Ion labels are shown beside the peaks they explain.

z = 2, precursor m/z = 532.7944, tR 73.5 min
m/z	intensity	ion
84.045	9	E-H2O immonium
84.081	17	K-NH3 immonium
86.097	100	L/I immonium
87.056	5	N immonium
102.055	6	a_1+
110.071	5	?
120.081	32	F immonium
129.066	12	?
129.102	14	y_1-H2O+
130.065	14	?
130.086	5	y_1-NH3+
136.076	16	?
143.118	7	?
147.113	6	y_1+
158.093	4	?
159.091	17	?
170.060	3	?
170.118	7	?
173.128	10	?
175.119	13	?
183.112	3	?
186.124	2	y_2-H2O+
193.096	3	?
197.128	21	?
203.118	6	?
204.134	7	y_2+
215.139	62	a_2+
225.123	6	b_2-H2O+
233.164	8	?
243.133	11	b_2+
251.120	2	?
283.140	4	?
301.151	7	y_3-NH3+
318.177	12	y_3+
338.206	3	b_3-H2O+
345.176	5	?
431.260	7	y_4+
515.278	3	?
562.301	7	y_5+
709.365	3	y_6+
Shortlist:
1) EIIFMINGK | very high, 99%
Explained intensity: 66%
Bonds covered: 7 of 8
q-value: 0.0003
Source protein: Peptide chain release factor 1 (prfA, A0A0B6ATX2)
Species: Priestia megaterium
Measured neutral mass: 1063.574 Da
Order taken from the database: E1-I2

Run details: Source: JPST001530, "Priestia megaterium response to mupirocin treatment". The sample was prepared from Priestia megaterium NBRC 15308 = ATCC 14581. The proteins were cleaved with trypsin. Analysis was carried out on Q Exactive.